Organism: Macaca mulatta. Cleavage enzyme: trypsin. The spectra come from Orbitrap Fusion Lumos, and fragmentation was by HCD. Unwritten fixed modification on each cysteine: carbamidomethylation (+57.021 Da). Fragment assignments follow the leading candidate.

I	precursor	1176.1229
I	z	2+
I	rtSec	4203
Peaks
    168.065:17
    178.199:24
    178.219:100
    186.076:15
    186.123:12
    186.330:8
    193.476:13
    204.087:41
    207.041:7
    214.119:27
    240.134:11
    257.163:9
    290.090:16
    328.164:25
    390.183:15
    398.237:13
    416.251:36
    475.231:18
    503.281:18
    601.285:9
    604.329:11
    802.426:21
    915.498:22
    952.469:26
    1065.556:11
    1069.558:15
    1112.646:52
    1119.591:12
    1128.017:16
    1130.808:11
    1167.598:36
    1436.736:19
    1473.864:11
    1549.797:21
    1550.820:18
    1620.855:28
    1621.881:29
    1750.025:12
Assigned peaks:
| m/z | ion |
|---|---|
| 416.25 | y4 |
| 1167.60 | precursor-NH3^2+ |
| 1620.86 | y15 |
| 214.12 | b2 |
| 952.47 | y9 |
| 328.16 | b3 |
| 915.50 | b8 |
| 802.43 | b7 |
| 1549.80 | y14 |
| 1436.74 | y13 |
| 503.28 | y5 |
| 475.23 | b4 |
| 1069.56 | y19^2+ |
| 398.24 | y4-H2O |
| 186.12 | a2 |
| 604.33 | y6 |
| 1065.56 | y10 |
| 257.16 | internal QK |
Top candidate: NVNFQKAINEKLGQYTSPTAK
Match probability: 99%
PTMs: none | Molecular formula: C104H167N29O33 | Mass error: +1.3 ppm | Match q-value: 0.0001 | Protein's organism: Macaca mulatta | Precursor neutral mass: 2350.231 Da | Residues the ladder does not order: N1-V2, Q5-K6, N9-K11, G13-Y15, P18-K21